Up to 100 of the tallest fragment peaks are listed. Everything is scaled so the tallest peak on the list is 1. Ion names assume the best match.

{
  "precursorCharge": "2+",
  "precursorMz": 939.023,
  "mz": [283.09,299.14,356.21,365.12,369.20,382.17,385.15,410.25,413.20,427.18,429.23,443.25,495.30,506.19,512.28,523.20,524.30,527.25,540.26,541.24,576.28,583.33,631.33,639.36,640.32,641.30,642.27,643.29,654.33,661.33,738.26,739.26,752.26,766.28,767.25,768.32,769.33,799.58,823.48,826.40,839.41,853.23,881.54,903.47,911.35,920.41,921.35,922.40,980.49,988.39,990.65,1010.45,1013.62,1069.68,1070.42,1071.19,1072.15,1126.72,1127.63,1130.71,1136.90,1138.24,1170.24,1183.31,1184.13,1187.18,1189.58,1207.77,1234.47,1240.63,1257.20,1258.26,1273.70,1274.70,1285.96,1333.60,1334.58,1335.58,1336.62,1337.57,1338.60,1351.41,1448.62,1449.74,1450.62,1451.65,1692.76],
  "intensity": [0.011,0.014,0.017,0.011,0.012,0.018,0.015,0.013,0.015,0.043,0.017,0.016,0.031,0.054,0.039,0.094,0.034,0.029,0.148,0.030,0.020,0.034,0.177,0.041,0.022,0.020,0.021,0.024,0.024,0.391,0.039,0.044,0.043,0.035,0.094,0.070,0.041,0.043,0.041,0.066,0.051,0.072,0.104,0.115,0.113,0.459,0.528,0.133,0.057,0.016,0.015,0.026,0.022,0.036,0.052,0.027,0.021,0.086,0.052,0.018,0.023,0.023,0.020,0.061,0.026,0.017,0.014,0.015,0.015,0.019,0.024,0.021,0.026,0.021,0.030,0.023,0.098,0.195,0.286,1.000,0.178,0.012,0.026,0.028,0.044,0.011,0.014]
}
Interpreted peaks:
429.23: y3+ +MLR[Label:13C(6)15N(4)]
576.28: y4+ +F
739.26: y5+ +Y
980.49: y7+ +IQ
1337.57: y10+ +PFI
427.18: b4+
540.26: b5+ +I
1010.45: b9+
1448.62: b12+ +QYF
523.20: b5-NH3+
766.28: b7-H2O+
767.25: b7-NH3+
512.28: a5+
1273.70: a11+
524.30: b5-NH3+ isotope
541.24: b5+ isotope
1338.60: y10+ isotope
1449.74: b12+ isotope
Call: LANQIPFIIQYFMLR[Label:13C(6)15N(4)]
Match probability: 0.99
Competing matches: none
Formula: C84[13C]6H139N17[15N]4O20S
Intensity explained: 31%
Backbone bonds with an ion: 7 of 14
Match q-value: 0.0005
Source protein: Interferon-induced GTP-binding protein Mx2 (MX2, P20592)
Location: 641-655
Protein's organism: Homo sapiens
Residues the ladder does not order: L1-Q4, P6-I8, M13-R15

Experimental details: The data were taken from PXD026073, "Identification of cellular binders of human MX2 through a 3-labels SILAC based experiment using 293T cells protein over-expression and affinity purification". Sample organism: Homo sapiens. Sample conditions: strain: 293T; material: cell lysate; extract: streptavidin affinity purification. Protein cleavage by trypsin. Note that the instrument was LTQ Orbitrap Velos. Fragment tolerance: 0.5 m/z.